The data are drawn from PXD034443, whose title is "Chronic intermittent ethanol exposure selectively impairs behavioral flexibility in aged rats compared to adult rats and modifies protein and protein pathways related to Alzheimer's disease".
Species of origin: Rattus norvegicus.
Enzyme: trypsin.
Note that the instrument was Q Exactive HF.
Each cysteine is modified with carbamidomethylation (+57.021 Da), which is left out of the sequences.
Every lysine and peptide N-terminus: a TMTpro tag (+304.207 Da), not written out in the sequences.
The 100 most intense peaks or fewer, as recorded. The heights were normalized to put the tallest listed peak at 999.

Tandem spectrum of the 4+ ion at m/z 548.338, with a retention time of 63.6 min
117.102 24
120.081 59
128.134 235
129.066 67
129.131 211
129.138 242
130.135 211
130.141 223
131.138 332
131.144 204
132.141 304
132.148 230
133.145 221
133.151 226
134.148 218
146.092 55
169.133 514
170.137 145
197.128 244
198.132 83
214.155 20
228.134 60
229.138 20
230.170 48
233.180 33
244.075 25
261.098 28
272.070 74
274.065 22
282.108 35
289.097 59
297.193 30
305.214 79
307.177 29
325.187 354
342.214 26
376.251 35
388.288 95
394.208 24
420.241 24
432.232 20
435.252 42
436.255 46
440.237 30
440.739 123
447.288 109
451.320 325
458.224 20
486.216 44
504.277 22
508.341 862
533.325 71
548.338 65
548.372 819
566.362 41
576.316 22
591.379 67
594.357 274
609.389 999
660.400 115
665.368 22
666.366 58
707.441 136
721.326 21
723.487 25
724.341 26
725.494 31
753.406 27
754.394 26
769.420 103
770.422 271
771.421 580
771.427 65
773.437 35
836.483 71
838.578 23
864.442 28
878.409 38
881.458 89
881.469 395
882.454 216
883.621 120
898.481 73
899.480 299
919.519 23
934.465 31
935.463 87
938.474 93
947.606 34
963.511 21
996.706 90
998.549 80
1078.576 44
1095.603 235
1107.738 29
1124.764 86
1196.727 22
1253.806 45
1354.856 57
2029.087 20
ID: AAFLETEQLKK - 99%
Mods: only the fixed ones | Theoretical neutral mass: 2189.3241 Da | Cleavages seen: 10 of 10 | Order not fixed by the main ion series: none
Peak assignments:
451.320 y1
883.621 y2
996.706 y3
1124.764 y4
1253.806 y5
1354.856 y6
376.251 b1
447.288 b2
594.357 b3
707.441 b4
836.483 b5
1107.738 y4-NH3
919.519 b6-H2O
566.362 a3
548.338 parent 4+
120.081 imm F
305.214 intact tag
128.134 reporter ion
129.131 reporter ion
129.138 reporter ion
130.135 reporter ion
130.141 reporter ion
131.138 reporter ion
131.144 reporter ion
132.141 reporter ion
132.148 reporter ion
133.145 reporter ion
133.151 reporter ion
134.148 reporter ion